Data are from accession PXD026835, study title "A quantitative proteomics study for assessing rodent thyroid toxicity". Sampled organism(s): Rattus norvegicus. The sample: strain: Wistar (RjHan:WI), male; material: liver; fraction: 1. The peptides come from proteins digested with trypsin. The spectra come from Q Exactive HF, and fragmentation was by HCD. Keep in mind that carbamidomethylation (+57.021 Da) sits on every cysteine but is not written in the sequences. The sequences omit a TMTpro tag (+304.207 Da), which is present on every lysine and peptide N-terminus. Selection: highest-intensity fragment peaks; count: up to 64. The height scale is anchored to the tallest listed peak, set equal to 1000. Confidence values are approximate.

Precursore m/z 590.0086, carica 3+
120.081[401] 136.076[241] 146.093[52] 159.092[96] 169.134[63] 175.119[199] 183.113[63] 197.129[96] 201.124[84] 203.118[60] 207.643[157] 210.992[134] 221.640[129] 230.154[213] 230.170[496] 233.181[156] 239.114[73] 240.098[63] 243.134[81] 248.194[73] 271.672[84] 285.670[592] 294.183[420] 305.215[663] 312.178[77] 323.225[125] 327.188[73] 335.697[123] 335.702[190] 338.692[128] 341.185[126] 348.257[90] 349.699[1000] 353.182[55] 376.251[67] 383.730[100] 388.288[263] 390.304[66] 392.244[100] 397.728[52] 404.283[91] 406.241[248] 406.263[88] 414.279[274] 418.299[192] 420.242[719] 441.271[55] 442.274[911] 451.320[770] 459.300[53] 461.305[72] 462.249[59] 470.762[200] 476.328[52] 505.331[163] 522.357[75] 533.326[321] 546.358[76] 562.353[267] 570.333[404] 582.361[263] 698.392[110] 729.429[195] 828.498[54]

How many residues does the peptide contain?
Its length is 9 residues.

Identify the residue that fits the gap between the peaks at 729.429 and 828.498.
Difference 99.069, in line with valine (V) (residue mass 99.068).

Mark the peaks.
mz,ion
451.320,y1
582.361,y2
729.429,y3
828.498,y4
442.274,b1
221.640,b1++
570.333,b2
285.670,b2++
698.392,b3
349.699,b3++
406.241,b4++
470.762,b5++
341.185,b3-NH3++
397.728,b4-NH3++
462.249,b5-NH3++
414.279,a1
243.134,internal-LE
120.081,immonium F
305.215,intact tag

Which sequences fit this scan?
HQQLEVFMK (confident, 99%)